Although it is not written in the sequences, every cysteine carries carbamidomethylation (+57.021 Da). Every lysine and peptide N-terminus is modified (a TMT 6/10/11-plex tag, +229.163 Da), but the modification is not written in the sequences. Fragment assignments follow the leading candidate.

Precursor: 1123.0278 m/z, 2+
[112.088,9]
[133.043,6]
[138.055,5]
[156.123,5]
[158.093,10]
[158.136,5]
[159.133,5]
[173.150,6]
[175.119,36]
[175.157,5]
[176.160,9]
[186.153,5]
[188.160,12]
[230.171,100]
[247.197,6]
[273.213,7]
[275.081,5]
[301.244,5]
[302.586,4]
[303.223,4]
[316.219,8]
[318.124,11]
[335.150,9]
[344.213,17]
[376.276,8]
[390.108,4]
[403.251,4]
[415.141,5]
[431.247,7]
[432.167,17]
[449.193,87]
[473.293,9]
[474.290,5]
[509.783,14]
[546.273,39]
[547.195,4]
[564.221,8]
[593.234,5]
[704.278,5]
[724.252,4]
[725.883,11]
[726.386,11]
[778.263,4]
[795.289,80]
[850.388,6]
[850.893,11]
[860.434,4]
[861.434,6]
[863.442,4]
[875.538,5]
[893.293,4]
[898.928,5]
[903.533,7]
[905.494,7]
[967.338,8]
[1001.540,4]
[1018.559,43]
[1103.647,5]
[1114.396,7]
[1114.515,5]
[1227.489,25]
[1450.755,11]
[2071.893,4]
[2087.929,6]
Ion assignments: 112.088 R-NH3 immonium; 133.043 C(cam) immonium; 158.093 y1-NH3; 175.119 y1; 230.171 cleaved tag; 275.081 internal NC; 316.219 a1; 318.124 y2-NH3; 335.150 y2; 344.213 b1; 390.108 internal CDN; 403.251 a2; 431.247 b2; 432.167 y3-NH3; 449.193 y3; 473.293 internal DK; 546.273 b3; 547.195 y4-NH3; 564.221 y4; 724.252 y5; 725.883 b9 2+; 726.386 b9 2+ 13C; 778.263 y6-NH3; 795.289 y6; 850.388 y12 2+; 850.893 y12 2+ 13C; 875.538 a4; 893.293 y7-NH3; 898.928 b12 2+; 903.533 b4; 967.338 y8; 1001.540 b5-NH3; 1018.559 b5; 1114.396 y9; 1114.515 parent-NH3 2+; 1227.489 y10; 1450.755 b9
Sequence: NSDKDIFGDACDNCR, firm
Monoisotopic mass: 2244.0305 Da
Protein match: Thrombospondin-4 (Thbs4, Q9Z1T2)
Position in protein: 535-549
Protein's organism: Mus musculus
Measured neutral mass: 2244.041 Da
Order taken from the database: G8-D9

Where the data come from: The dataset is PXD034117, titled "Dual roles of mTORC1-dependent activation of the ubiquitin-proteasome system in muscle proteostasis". The sample derives from Mus musculus. Recorded for this sample: material: skeletal muscle. The digest was prepared with trypsin. The mass spectrometer used for acquisition was Q Exactive HF.